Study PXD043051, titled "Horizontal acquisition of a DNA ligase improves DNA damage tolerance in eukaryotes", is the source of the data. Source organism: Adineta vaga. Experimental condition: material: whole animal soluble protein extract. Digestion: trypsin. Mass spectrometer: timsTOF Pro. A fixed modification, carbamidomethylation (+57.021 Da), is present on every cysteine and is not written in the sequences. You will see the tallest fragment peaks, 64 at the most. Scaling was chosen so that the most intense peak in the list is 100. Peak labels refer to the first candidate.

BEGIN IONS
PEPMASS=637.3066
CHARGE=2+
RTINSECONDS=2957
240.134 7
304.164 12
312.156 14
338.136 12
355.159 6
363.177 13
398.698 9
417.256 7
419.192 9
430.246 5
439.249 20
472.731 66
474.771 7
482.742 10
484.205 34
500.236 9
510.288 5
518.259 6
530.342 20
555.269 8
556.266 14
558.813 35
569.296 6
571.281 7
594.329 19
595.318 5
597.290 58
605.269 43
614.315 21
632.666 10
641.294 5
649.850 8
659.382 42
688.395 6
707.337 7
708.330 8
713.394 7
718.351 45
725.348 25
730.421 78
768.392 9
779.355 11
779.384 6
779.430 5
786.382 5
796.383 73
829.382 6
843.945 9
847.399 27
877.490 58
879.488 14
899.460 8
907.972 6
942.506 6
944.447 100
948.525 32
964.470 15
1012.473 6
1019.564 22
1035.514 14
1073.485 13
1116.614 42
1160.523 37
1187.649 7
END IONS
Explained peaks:
304.164,y2
419.192,y3
605.269,y4
718.351,y5
847.399,y6
944.447,y7
472.731,y7^2
1073.485,y8
1160.523,y9
556.266,b5
829.382,y6-18
312.156,b3-18
641.294,internal PEIWD
ID: ISEPEIWDER
ID confidence: 0.99
Elemental formula: C56H84N14O20
Matched intensity: 31%
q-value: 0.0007